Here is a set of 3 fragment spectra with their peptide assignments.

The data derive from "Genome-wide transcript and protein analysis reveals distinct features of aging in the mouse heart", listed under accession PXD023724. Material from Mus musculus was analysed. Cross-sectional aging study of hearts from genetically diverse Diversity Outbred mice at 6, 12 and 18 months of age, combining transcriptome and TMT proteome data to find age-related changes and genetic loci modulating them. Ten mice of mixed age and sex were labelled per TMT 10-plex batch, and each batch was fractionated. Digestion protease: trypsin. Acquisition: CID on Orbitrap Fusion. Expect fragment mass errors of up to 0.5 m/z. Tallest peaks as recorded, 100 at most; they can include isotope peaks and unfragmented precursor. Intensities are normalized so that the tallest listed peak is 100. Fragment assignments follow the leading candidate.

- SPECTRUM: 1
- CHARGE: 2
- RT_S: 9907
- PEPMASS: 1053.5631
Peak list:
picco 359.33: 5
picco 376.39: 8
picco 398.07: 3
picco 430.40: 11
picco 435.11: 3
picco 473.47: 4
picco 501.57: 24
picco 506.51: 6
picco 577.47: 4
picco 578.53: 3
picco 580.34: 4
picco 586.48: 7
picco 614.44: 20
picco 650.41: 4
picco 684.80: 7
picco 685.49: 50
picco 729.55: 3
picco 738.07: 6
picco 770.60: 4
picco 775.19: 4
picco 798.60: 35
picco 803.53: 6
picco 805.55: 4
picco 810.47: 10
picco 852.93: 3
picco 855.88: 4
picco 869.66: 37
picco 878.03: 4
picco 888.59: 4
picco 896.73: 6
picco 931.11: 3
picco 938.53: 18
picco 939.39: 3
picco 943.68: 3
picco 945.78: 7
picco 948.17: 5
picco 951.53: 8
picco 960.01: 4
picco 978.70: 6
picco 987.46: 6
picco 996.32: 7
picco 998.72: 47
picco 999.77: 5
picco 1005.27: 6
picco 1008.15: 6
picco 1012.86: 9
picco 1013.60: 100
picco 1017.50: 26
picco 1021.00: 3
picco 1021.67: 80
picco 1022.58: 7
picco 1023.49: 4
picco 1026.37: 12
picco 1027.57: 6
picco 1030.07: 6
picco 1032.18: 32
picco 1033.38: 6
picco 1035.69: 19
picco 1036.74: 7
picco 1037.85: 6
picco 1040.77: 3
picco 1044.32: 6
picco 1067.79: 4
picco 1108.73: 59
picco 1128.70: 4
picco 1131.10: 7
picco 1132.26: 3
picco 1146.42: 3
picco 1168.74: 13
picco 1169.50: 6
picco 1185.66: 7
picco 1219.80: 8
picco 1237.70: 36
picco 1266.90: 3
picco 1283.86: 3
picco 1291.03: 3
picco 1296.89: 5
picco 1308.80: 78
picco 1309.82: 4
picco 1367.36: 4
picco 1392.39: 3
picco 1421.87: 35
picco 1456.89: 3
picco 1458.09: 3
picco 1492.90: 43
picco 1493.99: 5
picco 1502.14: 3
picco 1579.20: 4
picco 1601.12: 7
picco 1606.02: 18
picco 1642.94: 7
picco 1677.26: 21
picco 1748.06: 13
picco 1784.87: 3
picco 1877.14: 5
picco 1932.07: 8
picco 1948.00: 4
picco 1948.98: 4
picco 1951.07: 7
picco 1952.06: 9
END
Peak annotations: y4 506.51 | y6 +GS 650.41 | y7 +C(+57.02) 810.47 | y8 +Q 938.53 | y10 +GL 1108.73 | y11 +E 1237.70 | y12 +A 1308.80 | y13 +L 1421.87 | y14 +A 1492.90 | y15 +L 1606.02 | y15²⁺ 803.53 | y17 +AA 1748.06 | b1 +(+229.16)-E 359.33 | b2 +A 430.40 | b3 +A 501.57 | b4 +L 614.44 | b5 +A 685.49 | b6 +L 798.60 | b7 +A 869.66 | b8 +E 998.72 | b10 +GL 1168.74 | b11 +Q 1296.89 | b12 +C(+57.02) 1456.89 | b17 1932.07 | y11-H2O 1219.80 | a3 473.47 | a4 586.48 | a6 770.60 | y8 iso1 939.39 | b8 iso1 999.77 | y12 iso1 1309.82 | b12 iso1 1458.09 | y14 iso1 1493.99
Matches:
- (+229.16)-EAALALAEGLQC(+57.02)GSALFR (99%)
Molecular formula: C89[13C]4H153N24[15N]O28S
Calculated mass: 2105.1142 Da
Explained intensity: 52%
Bond coverage: 13 of 17

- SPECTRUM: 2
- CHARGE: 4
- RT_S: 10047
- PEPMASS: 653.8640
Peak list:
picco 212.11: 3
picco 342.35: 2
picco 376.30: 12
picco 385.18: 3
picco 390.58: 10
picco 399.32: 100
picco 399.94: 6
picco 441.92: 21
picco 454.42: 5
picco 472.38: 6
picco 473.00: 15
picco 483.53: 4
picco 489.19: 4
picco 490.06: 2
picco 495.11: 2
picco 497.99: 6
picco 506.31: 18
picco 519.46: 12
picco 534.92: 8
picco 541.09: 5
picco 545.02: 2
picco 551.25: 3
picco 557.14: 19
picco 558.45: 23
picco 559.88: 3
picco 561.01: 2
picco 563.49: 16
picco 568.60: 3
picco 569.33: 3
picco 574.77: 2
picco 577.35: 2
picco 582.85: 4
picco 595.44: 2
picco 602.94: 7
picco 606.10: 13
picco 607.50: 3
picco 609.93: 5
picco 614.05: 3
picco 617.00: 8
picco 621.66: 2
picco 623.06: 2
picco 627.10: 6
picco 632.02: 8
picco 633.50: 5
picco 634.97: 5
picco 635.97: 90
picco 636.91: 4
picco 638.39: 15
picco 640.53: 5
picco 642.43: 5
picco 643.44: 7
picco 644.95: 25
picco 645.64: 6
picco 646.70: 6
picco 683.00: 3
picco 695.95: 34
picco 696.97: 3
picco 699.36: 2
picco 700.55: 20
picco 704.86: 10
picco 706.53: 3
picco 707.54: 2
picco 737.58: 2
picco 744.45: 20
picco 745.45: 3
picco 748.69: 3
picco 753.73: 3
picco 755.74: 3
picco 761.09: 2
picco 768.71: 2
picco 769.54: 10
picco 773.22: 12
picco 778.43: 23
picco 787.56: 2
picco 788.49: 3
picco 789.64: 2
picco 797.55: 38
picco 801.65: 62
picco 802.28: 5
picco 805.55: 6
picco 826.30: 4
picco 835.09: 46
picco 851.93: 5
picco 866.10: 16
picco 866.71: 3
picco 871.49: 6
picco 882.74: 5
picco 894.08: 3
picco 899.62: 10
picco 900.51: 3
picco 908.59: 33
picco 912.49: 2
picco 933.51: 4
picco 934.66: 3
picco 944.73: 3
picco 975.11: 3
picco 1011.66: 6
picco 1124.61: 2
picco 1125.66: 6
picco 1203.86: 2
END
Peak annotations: y1 +K(+229.16) 376.30 | y4 +PNI 700.55 | y5 +P 797.55 | y5²⁺ 399.32 | y6 +F 944.73 | y6²⁺ 473.00 | y11²⁺ 744.45 | y12²⁺ +G 773.22 | y13²⁺ +G 801.65 | y14²⁺ +E 866.10 | b3 +(+229.16)-C(+57.02)PA 558.45 | b5 +PN 769.54 | b6²⁺ +L 441.92 | b7 +E 1011.66 | b7²⁺ 506.31 | b9 +GG 1125.66 | b9²⁺ 563.49 | b12²⁺ +PSV 704.86 | b13²⁺ +F 778.43 | b14²⁺ +I 835.09 | b15²⁺ +F 908.59 | b15-H2O²⁺ 899.62 | y10²⁺ or b12-H2O²⁺ 695.95
Matches:
- (+229.16)-C(+57.02)PAPNLEGGPSVFIFPPNIK(+229.16) (99%)
Molecular formula: C116[13C]8H192N26[15N]2O31S
Calculated mass: 2611.4238 Da
Explained intensity: 55%
Bond coverage: 12 of 19

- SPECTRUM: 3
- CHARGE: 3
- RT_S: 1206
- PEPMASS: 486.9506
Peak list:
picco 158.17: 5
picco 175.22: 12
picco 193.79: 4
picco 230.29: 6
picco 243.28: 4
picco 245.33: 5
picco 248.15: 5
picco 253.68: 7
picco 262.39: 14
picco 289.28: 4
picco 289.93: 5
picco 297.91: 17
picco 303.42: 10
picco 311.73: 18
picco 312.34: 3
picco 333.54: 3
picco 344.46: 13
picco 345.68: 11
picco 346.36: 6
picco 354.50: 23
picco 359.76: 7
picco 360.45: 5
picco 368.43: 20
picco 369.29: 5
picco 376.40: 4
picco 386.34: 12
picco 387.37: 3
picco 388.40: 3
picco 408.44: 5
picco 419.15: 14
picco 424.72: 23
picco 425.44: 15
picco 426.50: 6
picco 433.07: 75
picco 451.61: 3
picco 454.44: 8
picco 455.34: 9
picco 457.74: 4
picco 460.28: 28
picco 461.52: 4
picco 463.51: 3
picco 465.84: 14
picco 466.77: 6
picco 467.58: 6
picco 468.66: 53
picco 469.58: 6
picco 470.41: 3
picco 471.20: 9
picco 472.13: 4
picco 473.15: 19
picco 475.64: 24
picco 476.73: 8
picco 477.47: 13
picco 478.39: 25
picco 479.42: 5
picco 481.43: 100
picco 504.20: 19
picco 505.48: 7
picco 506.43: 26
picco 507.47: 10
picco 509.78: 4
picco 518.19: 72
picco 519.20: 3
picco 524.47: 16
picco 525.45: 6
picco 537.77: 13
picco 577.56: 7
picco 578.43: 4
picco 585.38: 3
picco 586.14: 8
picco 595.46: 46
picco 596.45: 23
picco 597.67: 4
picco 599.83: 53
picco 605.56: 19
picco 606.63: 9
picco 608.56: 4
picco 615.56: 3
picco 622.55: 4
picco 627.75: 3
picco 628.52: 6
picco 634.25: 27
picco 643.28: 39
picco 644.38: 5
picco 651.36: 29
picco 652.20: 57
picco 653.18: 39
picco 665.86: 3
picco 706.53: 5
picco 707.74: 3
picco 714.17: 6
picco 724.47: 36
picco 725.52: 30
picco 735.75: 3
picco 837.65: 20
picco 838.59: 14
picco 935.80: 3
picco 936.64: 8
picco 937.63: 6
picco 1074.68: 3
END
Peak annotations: y1 +R 175.22 | y3 +YS 425.44 | y4 +V 524.47 | y5 +A 595.46 | y6 +E 724.47 | y7 +I 837.65 | y7²⁺ 419.15 | y8 +V 936.64 | y9²⁺ +H 537.77 | b1 +(+229.16)-R 386.34 | b3 +HV 622.55 | b3²⁺ 311.73 | b4²⁺ +I 368.43 | b5²⁺ +E 433.07 | b6 +A 935.80 | b7²⁺ +V 518.19 | b8²⁺ +Y 599.83 | b9²⁺ +S 643.28 | b3-NH3 605.56 | y2 or b2²⁺ 262.39 | b6²⁺ or y8²⁺ 468.66 | b2-NH3 or y4-H2O 506.43 | prec-H2O³⁺ 481.43 | b1 iso1 387.37 | y4 iso1 525.45 | y5 iso1 596.45 | b3-NH3 iso1 606.63
Matches:
- (+229.16)-RHVIEAVYSR (99%)
Molecular formula: C62[13C]4H108N19[15N]O17
Calculated mass: 1457.8306 Da
Explained intensity: 51%
Bond coverage: 9 of 9